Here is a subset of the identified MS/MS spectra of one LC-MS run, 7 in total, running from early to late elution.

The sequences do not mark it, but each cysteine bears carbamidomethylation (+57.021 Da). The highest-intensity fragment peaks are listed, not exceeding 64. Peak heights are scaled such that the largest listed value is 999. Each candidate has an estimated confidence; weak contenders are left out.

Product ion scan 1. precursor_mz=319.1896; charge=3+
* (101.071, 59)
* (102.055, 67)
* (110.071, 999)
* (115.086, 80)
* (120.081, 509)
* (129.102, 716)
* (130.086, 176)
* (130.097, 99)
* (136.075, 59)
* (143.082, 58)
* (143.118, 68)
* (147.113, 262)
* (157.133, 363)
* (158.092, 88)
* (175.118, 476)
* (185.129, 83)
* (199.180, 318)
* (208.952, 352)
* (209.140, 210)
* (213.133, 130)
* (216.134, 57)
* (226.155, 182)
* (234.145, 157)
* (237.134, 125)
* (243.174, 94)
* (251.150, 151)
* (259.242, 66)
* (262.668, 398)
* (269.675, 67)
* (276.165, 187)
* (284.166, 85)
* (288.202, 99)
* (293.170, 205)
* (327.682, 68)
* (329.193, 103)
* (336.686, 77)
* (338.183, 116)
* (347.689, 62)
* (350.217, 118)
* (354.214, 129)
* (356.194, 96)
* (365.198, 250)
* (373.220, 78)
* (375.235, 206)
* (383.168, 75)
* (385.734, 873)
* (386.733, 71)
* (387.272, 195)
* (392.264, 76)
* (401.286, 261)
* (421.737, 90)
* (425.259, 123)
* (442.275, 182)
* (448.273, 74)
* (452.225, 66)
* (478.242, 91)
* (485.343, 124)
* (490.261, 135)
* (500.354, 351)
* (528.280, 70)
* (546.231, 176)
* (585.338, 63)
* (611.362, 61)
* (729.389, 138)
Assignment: LIGSHTISK [99%]
Identified fragments:
* (101.071, 59) (unassigned)
* (102.055, 67) (unassigned)
* (110.071, 999) (H immonium)
* (115.086, 80) (unassigned)
* (120.081, 509) (unassigned)
* (129.102, 716) (y1-H2O+)
* (130.086, 176) (y1-NH3+)
* (130.097, 99) (unassigned)
* (136.075, 59) (unassigned)
* (143.082, 58) (unassigned)
* (143.118, 68) (unassigned)
* (147.113, 262) (y1+)
* (157.133, 363) (unassigned)
* (158.092, 88) (unassigned)
* (175.118, 476) (unassigned)
* (185.129, 83) (unassigned)
* (199.180, 318) (a2+)
* (208.952, 352) (unassigned)
* (209.140, 210) (unassigned)
* (213.133, 130) (unassigned)
* (216.134, 57) (y2-H2O+)
* (226.155, 182) (unassigned)
* (234.145, 157) (y2+)
* (237.134, 125) (unassigned)
* (243.174, 94) (unassigned)
* (251.150, 151) (unassigned)
* (259.242, 66) (unassigned)
* (262.668, 398) (unassigned)
* (269.675, 67) (unassigned)
* (276.165, 187) (unassigned)
* (284.166, 85) (y5-H2O++)
* (288.202, 99) (unassigned)
* (293.170, 205) (y5++)
* (327.682, 68) (y6-H2O++)
* (329.193, 103) (unassigned)
* (336.686, 77) (y6++)
* (338.183, 116) (unassigned)
* (347.689, 62) (unassigned)
* (350.217, 118) (unassigned)
* (354.214, 129) (unassigned)
* (356.194, 96) (y7-H2O++)
* (365.198, 250) (y7++)
* (373.220, 78) (unassigned)
* (375.235, 206) (unassigned)
* (383.168, 75) (int(GSHT))
* (385.734, 873) (unassigned)
* (386.733, 71) (unassigned)
* (387.272, 195) (unassigned)
* (392.264, 76) (unassigned)
* (401.286, 261) (unassigned)
* (421.737, 90) (y8++)
* (425.259, 123) (unassigned)
* (442.275, 182) (unassigned)
* (448.273, 74) (y4+)
* (452.225, 66) (unassigned)
* (478.242, 91) (unassigned)
* (485.343, 124) (unassigned)
* (490.261, 135) (unassigned)
* (500.354, 351) (unassigned)
* (528.280, 70) (unassigned)
* (546.231, 176) (unassigned)
* (585.338, 63) (y5+)
* (611.362, 61) (unassigned)
* (729.389, 138) (y7+)

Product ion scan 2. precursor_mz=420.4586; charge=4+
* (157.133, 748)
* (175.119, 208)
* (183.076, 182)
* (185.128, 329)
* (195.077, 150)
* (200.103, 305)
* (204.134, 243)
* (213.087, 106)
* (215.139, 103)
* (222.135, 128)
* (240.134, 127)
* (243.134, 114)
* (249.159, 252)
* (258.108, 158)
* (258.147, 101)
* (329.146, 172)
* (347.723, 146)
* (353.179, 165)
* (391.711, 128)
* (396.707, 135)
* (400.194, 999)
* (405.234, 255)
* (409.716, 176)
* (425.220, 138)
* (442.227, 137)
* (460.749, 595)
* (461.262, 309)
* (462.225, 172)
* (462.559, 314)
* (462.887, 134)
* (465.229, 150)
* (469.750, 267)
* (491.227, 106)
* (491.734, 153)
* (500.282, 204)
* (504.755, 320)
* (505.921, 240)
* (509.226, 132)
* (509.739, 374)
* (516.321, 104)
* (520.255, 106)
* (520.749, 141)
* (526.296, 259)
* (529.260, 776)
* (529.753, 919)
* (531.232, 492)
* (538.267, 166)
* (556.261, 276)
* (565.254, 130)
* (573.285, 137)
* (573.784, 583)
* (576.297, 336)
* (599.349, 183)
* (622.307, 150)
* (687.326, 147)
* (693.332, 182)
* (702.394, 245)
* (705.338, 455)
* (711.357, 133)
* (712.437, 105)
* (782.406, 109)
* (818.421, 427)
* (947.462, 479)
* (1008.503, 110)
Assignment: YLQEHPEAHGQIEK [90%]
Identified fragments:
* (157.133, 748) (unassigned)
* (175.119, 208) (unassigned)
* (183.076, 182) (unassigned)
* (185.128, 329) (unassigned)
* (195.077, 150) (unassigned)
* (200.103, 305) (unassigned)
* (204.134, 243) (unassigned)
* (213.087, 106) (unassigned)
* (215.139, 103) (unassigned)
* (222.135, 128) (unassigned)
* (240.134, 127) (unassigned)
* (243.134, 114) (unassigned)
* (249.159, 252) (a2+)
* (258.108, 158) (unassigned)
* (258.147, 101) (unassigned)
* (329.146, 172) (unassigned)
* (347.723, 146) (unassigned)
* (353.179, 165) (unassigned)
* (391.711, 128) (y7++)
* (396.707, 135) (unassigned)
* (400.194, 999) (unassigned)
* (405.234, 255) (unassigned)
* (409.716, 176) (unassigned)
* (425.220, 138) (unassigned)
* (442.227, 137) (unassigned)
* (460.749, 595) (unassigned)
* (461.262, 309) (unassigned)
* (462.225, 172) (unassigned)
* (462.559, 314) (unassigned)
* (462.887, 134) (unassigned)
* (465.229, 150) (unassigned)
* (469.750, 267) (unassigned)
* (491.227, 106) (unassigned)
* (491.734, 153) (unassigned)
* (500.282, 204) (unassigned)
* (504.755, 320) (y9++)
* (505.921, 240) (y13+++)
* (509.226, 132) (unassigned)
* (509.739, 374) (unassigned)
* (516.321, 104) (unassigned)
* (520.255, 106) (unassigned)
* (520.749, 141) (unassigned)
* (526.296, 259) (unassigned)
* (529.260, 776) (unassigned)
* (529.753, 919) (unassigned)
* (531.232, 492) (unassigned)
* (538.267, 166) (unassigned)
* (556.261, 276) (unassigned)
* (565.254, 130) (unassigned)
* (573.285, 137) (y10++)
* (573.784, 583) (unassigned)
* (576.297, 336) (unassigned)
* (599.349, 183) (unassigned)
* (622.307, 150) (unassigned)
* (687.326, 147) (unassigned)
* (693.332, 182) (b12-H2O++)
* (702.394, 245) (unassigned)
* (705.338, 455) (unassigned)
* (711.357, 133) (unassigned)
* (712.437, 105) (unassigned)
* (782.406, 109) (y7+)
* (818.421, 427) (unassigned)
* (947.462, 479) (unassigned)
* (1008.503, 110) (y9+)
Further peaks fit a co-eluting peptide: LAQELEDEKGK (3+), giving b2+ 185.13, y2+ 204.13, b4+ 442.23, y5+ 576.30, y6+ 705.34, y7+ 818.42, y8+ 947.46

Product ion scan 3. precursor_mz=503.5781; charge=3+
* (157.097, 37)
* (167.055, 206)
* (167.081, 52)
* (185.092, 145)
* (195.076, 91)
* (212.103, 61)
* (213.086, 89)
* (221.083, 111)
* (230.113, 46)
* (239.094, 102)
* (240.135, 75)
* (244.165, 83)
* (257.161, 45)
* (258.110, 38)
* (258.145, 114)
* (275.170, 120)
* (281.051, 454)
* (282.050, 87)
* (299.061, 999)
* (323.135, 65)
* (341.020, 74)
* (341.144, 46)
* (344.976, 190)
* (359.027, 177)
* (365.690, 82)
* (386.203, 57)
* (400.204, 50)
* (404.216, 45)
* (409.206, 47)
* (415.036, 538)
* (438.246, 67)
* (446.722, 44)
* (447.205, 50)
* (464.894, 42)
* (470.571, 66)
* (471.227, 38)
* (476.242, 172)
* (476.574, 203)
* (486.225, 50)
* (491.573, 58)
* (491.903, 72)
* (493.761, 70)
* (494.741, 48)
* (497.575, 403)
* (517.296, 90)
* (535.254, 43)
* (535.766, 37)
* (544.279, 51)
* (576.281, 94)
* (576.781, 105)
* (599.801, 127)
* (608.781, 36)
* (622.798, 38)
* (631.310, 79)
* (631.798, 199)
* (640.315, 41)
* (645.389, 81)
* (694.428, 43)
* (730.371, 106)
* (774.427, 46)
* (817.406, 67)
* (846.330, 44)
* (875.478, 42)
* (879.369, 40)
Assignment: QTQM[+15.9949]ETEKLEQK [99%]
Identified fragments:
* (157.097, 37) (unassigned)
* (167.055, 206) (unassigned)
* (167.081, 52) (unassigned)
* (185.092, 145) (unassigned)
* (195.076, 91) (unassigned)
* (212.103, 61) (b2-H2O+)
* (213.086, 89) (b2-NH3+)
* (221.083, 111) (unassigned)
* (230.113, 46) (b2+)
* (239.094, 102) (unassigned)
* (240.135, 75) (unassigned)
* (244.165, 83) (unassigned)
* (257.161, 45) (y2-H2O+)
* (258.110, 38) (unassigned)
* (258.145, 114) (y2-NH3+)
* (275.170, 120) (y2+)
* (281.051, 454) (unassigned)
* (282.050, 87) (unassigned)
* (299.061, 999) (unassigned)
* (323.135, 65) (unassigned)
* (341.020, 74) (unassigned)
* (341.144, 46) (b3-NH3+)
* (344.976, 190) (unassigned)
* (359.027, 177) (unassigned)
* (365.690, 82) (unassigned)
* (386.203, 57) (y3-H2O+)
* (400.204, 50) (unassigned)
* (404.216, 45) (y3+)
* (409.206, 47) (unassigned)
* (415.036, 538) (unassigned)
* (438.246, 67) (y7++)
* (446.722, 44) (unassigned)
* (447.205, 50) (unassigned)
* (464.894, 42) (unassigned)
* (470.571, 66) (unassigned)
* (471.227, 38) (unassigned)
* (476.242, 172) (unassigned)
* (476.574, 203) (unassigned)
* (486.225, 50) (unassigned)
* (491.573, 58) (unassigned)
* (491.903, 72) (unassigned)
* (493.761, 70) (y8-H2O++)
* (494.741, 48) (unassigned)
* (497.575, 403) (precursor-H2O+++)
* (517.296, 90) (y4+)
* (535.254, 43) (unassigned)
* (535.766, 37) (unassigned)
* (544.279, 51) (y9-CH4SO++)
* (576.281, 94) (y9++)
* (576.781, 105) (y9++ iso1)
* (599.801, 127) (unassigned)
* (608.781, 36) (b10-H2O++)
* (622.798, 38) (unassigned)
* (631.310, 79) (y10-H2O++)
* (631.798, 199) (y10-NH3++)
* (640.315, 41) (y10++)
* (645.389, 81) (y5+)
* (694.428, 43) (unassigned)
* (730.371, 106) (unassigned)
* (774.427, 46) (y6+)
* (817.406, 67) (unassigned)
* (846.330, 44) (b7-H2O+)
* (875.478, 42) (y7+)
* (879.369, 40) (unassigned)

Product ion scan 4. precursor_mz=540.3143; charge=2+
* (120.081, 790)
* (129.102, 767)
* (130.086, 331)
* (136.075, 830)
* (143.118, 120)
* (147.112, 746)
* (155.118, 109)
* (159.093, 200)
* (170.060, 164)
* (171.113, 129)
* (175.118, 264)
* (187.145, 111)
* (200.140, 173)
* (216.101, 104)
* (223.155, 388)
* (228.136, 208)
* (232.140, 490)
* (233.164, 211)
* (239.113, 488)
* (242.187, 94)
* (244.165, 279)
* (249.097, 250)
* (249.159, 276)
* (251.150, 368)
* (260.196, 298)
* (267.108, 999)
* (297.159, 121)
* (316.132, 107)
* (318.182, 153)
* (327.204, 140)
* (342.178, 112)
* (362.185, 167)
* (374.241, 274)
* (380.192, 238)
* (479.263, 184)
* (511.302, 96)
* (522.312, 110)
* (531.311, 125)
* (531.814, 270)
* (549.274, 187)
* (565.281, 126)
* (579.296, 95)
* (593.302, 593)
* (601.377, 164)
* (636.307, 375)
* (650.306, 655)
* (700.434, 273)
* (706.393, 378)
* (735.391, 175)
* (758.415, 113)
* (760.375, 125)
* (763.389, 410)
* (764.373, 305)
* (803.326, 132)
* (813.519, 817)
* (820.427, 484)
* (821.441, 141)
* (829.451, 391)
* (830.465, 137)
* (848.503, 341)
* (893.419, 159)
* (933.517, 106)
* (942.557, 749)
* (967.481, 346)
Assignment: HEIVNINLK [99%]
Identified fragments:
* (120.081, 790) (unassigned)
* (129.102, 767) (y1-H2O+)
* (130.086, 331) (y1-NH3+)
* (136.075, 830) (unassigned)
* (143.118, 120) (unassigned)
* (147.112, 746) (y1+)
* (155.118, 109) (unassigned)
* (159.093, 200) (unassigned)
* (170.060, 164) (unassigned)
* (171.113, 129) (unassigned)
* (175.118, 264) (unassigned)
* (187.145, 111) (unassigned)
* (200.140, 173) (int(NI-CO))
* (216.101, 104) (unassigned)
* (223.155, 388) (unassigned)
* (228.136, 208) (int(NI))
* (232.140, 490) (unassigned)
* (233.164, 211) (unassigned)
* (239.113, 488) (a2+)
* (242.187, 94) (y2-H2O+)
* (244.165, 279) (y4++)
* (249.097, 250) (b2-H2O+)
* (249.159, 276) (unassigned)
* (251.150, 368) (unassigned)
* (260.196, 298) (y2+)
* (267.108, 999) (b2+)
* (297.159, 121) (b5++)
* (316.132, 107) (unassigned)
* (318.182, 153) (unassigned)
* (327.204, 140) (int(IVN))
* (342.178, 112) (int(NIN))
* (362.185, 167) (b3-H2O+)
* (374.241, 274) (y3+)
* (380.192, 238) (b3+)
* (479.263, 184) (b4+)
* (511.302, 96) (unassigned)
* (522.312, 110) (unassigned)
* (531.311, 125) (precursor-H2O++)
* (531.814, 270) (unassigned)
* (549.274, 187) (unassigned)
* (565.281, 126) (unassigned)
* (579.296, 95) (unassigned)
* (593.302, 593) (b5+)
* (601.377, 164) (unassigned)
* (636.307, 375) (unassigned)
* (650.306, 655) (unassigned)
* (700.434, 273) (y6+)
* (706.393, 378) (b6+)
* (735.391, 175) (unassigned)
* (758.415, 113) (unassigned)
* (760.375, 125) (unassigned)
* (763.389, 410) (unassigned)
* (764.373, 305) (unassigned)
* (803.326, 132) (unassigned)
* (813.519, 817) (y7+)
* (820.427, 484) (b7+)
* (821.441, 141) (unassigned)
* (829.451, 391) (unassigned)
* (830.465, 137) (unassigned)
* (848.503, 341) (unassigned)
* (893.419, 159) (unassigned)
* (933.517, 106) (b8+)
* (942.557, 749) (y8+)
* (967.481, 346) (unassigned)
Further peaks fit a co-eluting peptide: LGFITNNSSK (2+), giving b2+ 171.11, b3+ 318.18, y6+ 650.31, y7+ 763.39, y9+ 967.48

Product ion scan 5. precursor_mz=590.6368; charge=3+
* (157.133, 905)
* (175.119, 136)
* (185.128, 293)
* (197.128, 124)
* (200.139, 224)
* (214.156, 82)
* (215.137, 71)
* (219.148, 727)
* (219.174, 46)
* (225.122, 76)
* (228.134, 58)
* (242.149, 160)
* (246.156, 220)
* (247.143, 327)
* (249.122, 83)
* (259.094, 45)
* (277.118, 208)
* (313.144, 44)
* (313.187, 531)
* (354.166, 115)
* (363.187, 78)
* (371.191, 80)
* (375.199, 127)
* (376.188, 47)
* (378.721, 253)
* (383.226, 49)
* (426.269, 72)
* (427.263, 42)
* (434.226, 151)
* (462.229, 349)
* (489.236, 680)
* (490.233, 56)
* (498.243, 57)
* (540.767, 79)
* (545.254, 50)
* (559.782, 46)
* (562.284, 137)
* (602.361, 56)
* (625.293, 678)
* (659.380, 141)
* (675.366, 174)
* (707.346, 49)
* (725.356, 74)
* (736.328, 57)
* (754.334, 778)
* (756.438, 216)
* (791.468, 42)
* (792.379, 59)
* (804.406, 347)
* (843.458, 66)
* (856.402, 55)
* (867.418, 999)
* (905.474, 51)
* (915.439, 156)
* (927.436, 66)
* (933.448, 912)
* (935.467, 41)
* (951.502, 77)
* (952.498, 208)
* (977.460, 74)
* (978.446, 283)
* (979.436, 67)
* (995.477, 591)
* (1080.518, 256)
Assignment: SNLHSSVMASPGGLSAVR [90%]
Identified fragments:
* (157.133, 905) (unassigned)
* (175.119, 136) (y1+)
* (185.128, 293) (unassigned)
* (197.128, 124) (unassigned)
* (200.139, 224) (unassigned)
* (214.156, 82) (unassigned)
* (215.137, 71) (unassigned)
* (219.148, 727) (unassigned)
* (219.174, 46) (unassigned)
* (225.122, 76) (unassigned)
* (228.134, 58) (unassigned)
* (242.149, 160) (unassigned)
* (246.156, 220) (unassigned)
* (247.143, 327) (unassigned)
* (249.122, 83) (unassigned)
* (259.094, 45) (unassigned)
* (277.118, 208) (unassigned)
* (313.144, 44) (unassigned)
* (313.187, 531) (unassigned)
* (354.166, 115) (unassigned)
* (363.187, 78) (b7++)
* (371.191, 80) (unassigned)
* (375.199, 127) (unassigned)
* (376.188, 47) (unassigned)
* (378.721, 253) (y8++)
* (383.226, 49) (unassigned)
* (426.269, 72) (unassigned)
* (427.263, 42) (unassigned)
* (434.226, 151) (unassigned)
* (462.229, 349) (unassigned)
* (489.236, 680) (unassigned)
* (490.233, 56) (unassigned)
* (498.243, 57) (unassigned)
* (540.767, 79) (unassigned)
* (545.254, 50) (unassigned)
* (559.782, 46) (unassigned)
* (562.284, 137) (unassigned)
* (602.361, 56) (y6+)
* (625.293, 678) (unassigned)
* (659.380, 141) (y7+)
* (675.366, 174) (unassigned)
* (707.346, 49) (b7-H2O+)
* (725.356, 74) (b7+)
* (736.328, 57) (unassigned)
* (754.334, 778) (unassigned)
* (756.438, 216) (y8+)
* (791.468, 42) (unassigned)
* (792.379, 59) (unassigned)
* (804.406, 347) (unassigned)
* (843.458, 66) (y9+)
* (856.402, 55) (b8+)
* (867.418, 999) (unassigned)
* (905.474, 51) (unassigned)
* (915.439, 156) (unassigned)
* (927.436, 66) (b9+)
* (933.448, 912) (unassigned)
* (935.467, 41) (unassigned)
* (951.502, 77) (unassigned)
* (952.498, 208) (unassigned)
* (977.460, 74) (unassigned)
* (978.446, 283) (unassigned)
* (979.436, 67) (unassigned)
* (995.477, 591) (unassigned)
* (1080.518, 256) (unassigned)
Further peaks fit a co-eluting peptide: AIQLEYSEAR (2+), giving b2+ 185.13, y2+ 246.16, b3+ 313.19, y3+ 375.20, b4+ 426.27, y4+ 462.23, y5+ 625.29, y6+ 754.33, y7+ 867.42, y8+ 995.48

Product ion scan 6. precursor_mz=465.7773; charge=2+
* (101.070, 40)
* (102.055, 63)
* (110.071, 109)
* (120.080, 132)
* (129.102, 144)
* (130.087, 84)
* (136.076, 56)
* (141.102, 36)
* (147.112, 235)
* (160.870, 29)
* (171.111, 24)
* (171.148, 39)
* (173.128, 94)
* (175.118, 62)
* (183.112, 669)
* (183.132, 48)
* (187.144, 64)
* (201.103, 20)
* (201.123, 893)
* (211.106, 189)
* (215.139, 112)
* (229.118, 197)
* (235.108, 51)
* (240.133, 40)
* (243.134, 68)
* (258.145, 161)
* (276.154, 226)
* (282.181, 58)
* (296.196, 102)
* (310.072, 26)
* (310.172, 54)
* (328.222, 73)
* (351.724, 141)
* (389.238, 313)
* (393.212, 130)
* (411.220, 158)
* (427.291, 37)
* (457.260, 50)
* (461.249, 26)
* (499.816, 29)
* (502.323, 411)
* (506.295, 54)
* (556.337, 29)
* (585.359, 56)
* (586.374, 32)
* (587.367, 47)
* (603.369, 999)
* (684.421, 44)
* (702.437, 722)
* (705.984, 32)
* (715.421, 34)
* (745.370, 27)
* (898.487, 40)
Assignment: EVVTLLEK [99%]
Identified fragments:
* (101.070, 40) (unassigned)
* (102.055, 63) (a1+)
* (110.071, 109) (unassigned)
* (120.080, 132) (unassigned)
* (129.102, 144) (y1-H2O+)
* (130.087, 84) (y1-NH3+)
* (136.076, 56) (unassigned)
* (141.102, 36) (unassigned)
* (147.112, 235) (y1+)
* (160.870, 29) (unassigned)
* (171.111, 24) (unassigned)
* (171.148, 39) (unassigned)
* (173.128, 94) (unassigned)
* (175.118, 62) (unassigned)
* (183.112, 669) (unassigned)
* (183.132, 48) (unassigned)
* (187.144, 64) (int(TL-CO))
* (201.103, 20) (unassigned)
* (201.123, 893) (a2+)
* (211.106, 189) (b2-H2O+)
* (215.139, 112) (int(TL))
* (229.118, 197) (b2+)
* (235.108, 51) (unassigned)
* (240.133, 40) (unassigned)
* (243.134, 68) (int(LE))
* (258.145, 161) (y2-H2O+)
* (276.154, 226) (y2+)
* (282.181, 58) (unassigned)
* (296.196, 102) (unassigned)
* (310.072, 26) (unassigned)
* (310.172, 54) (b3-H2O+)
* (328.222, 73) (int(TLL))
* (351.724, 141) (y6++)
* (389.238, 313) (y3+)
* (393.212, 130) (unassigned)
* (411.220, 158) (b4-H2O+)
* (427.291, 37) (int(VTLL))
* (457.260, 50) (precursor-NH3++)
* (461.249, 26) (unassigned)
* (499.816, 29) (unassigned)
* (502.323, 411) (y4+)
* (506.295, 54) (unassigned)
* (556.337, 29) (unassigned)
* (585.359, 56) (y5-H2O+)
* (586.374, 32) (unassigned)
* (587.367, 47) (unassigned)
* (603.369, 999) (y5+)
* (684.421, 44) (y6-H2O+)
* (702.437, 722) (y6+)
* (705.984, 32) (unassigned)
* (715.421, 34) (unassigned)
* (745.370, 27) (unassigned)
* (898.487, 40) (unassigned)

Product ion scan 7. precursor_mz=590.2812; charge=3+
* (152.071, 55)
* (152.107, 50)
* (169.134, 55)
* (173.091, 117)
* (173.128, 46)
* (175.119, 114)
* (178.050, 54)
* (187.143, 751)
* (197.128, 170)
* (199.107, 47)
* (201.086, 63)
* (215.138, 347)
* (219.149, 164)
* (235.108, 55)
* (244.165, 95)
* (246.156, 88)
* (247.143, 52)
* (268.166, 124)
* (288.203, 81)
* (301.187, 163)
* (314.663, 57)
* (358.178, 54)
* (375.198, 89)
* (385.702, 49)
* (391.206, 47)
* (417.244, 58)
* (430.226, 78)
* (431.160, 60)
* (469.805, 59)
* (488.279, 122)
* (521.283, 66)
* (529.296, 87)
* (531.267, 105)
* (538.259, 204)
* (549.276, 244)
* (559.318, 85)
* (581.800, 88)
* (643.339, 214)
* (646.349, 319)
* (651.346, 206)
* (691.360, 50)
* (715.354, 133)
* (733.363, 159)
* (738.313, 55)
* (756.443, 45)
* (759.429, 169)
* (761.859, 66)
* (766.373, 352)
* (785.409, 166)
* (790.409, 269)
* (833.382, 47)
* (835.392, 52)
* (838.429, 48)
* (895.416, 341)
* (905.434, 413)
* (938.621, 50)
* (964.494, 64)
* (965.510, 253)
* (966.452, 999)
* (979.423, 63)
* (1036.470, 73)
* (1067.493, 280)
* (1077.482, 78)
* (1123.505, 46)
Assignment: GPHVSAPSMDFNVEGPK [99%]
Identified fragments:
* (152.071, 55) (unassigned)
* (152.107, 50) (unassigned)
* (169.134, 55) (unassigned)
* (173.091, 117) (unassigned)
* (173.128, 46) (unassigned)
* (175.119, 114) (unassigned)
* (178.050, 54) (unassigned)
* (187.143, 751) (unassigned)
* (197.128, 170) (unassigned)
* (199.107, 47) (unassigned)
* (201.086, 63) (unassigned)
* (215.138, 347) (unassigned)
* (219.149, 164) (unassigned)
* (235.108, 55) (unassigned)
* (244.165, 95) (y2+)
* (246.156, 88) (unassigned)
* (247.143, 52) (unassigned)
* (268.166, 124) (unassigned)
* (288.203, 81) (unassigned)
* (301.187, 163) (y3+)
* (314.663, 57) (b7-H2O++)
* (358.178, 54) (b8-H2O++)
* (375.198, 89) (unassigned)
* (385.702, 49) (unassigned)
* (391.206, 47) (b4+)
* (417.244, 58) (unassigned)
* (430.226, 78) (y4+)
* (431.160, 60) (int(PSMD))
* (469.805, 59) (unassigned)
* (488.279, 122) (unassigned)
* (521.283, 66) (a6+)
* (529.296, 87) (y5+)
* (531.267, 105) (b6-H2O+)
* (538.259, 204) (unassigned)
* (549.276, 244) (b6+)
* (559.318, 85) (unassigned)
* (581.800, 88) (unassigned)
* (643.339, 214) (y6+)
* (646.349, 319) (unassigned)
* (651.346, 206) (unassigned)
* (691.360, 50) (unassigned)
* (715.354, 133) (b8-H2O+)
* (733.363, 159) (b8+)
* (738.313, 55) (unassigned)
* (756.443, 45) (unassigned)
* (759.429, 169) (unassigned)
* (761.859, 66) (unassigned)
* (766.373, 352) (unassigned)
* (785.409, 166) (unassigned)
* (790.409, 269) (y7+)
* (833.382, 47) (unassigned)
* (835.392, 52) (unassigned)
* (838.429, 48) (unassigned)
* (895.416, 341) (unassigned)
* (905.434, 413) (y8+)
* (938.621, 50) (unassigned)
* (964.494, 64) (unassigned)
* (965.510, 253) (unassigned)
* (966.452, 999) (unassigned)
* (979.423, 63) (b10+)
* (1036.470, 73) (y9+)
* (1067.493, 280) (unassigned)
* (1077.482, 78) (unassigned)
* (1123.505, 46) (y10+)

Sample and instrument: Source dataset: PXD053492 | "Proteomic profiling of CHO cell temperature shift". Taxonomy: Cricetulus griseus. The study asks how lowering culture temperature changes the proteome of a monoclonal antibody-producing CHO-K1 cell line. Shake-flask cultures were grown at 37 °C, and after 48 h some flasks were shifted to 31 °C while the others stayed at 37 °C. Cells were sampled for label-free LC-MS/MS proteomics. Sample conditions: strain: CHO-K1 (monoclonal antibody producing); material: cells; medium: SFM-II; treatment: temperature shift to 31 °C. Peptides were produced with trypsin as the protease. The instrument in this experiment was Orbitrap Eclipse; ions were fragmented by HCD.